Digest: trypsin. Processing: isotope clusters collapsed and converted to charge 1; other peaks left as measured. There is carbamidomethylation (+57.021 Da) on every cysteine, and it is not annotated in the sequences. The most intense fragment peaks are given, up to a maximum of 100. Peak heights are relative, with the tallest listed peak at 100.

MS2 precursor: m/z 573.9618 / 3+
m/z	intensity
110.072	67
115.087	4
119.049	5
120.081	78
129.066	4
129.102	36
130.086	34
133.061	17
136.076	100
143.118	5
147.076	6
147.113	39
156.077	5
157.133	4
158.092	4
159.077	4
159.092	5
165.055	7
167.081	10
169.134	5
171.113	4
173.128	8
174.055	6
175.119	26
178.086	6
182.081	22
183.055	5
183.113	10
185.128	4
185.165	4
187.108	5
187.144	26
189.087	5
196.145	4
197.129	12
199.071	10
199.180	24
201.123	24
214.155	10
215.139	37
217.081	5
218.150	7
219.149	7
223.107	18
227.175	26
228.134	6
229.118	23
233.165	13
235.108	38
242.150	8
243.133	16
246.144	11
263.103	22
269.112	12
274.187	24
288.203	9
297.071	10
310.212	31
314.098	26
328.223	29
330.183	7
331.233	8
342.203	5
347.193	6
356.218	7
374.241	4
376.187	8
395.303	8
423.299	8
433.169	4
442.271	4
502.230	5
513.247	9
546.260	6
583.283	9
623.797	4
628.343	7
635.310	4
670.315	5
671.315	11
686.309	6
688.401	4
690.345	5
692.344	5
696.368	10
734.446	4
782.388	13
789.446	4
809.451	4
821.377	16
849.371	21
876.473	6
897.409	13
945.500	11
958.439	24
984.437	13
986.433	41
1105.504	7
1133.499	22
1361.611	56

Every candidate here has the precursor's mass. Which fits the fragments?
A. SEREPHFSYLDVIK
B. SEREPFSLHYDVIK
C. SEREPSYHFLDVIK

C = SEREPSYHFLDVIK.

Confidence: secure
Labelled peaks:
110.072 imm(H)
120.081 imm(F)
129.102 y1-H2O+
130.086 y1-NH3+
136.076 imm(Y)
147.113 y1+
189.087 a2+
199.071 b2-H2O+
217.081 b2+
376.187 int FLD
502.230 b4+
513.247 int HFLD
623.797 b10++
686.309 b6+
734.446 y6+
821.377 a7+
849.371 b7+
958.439 a8+
986.433 b8+
1105.504 a9+
1133.499 b9+
1361.611 b11+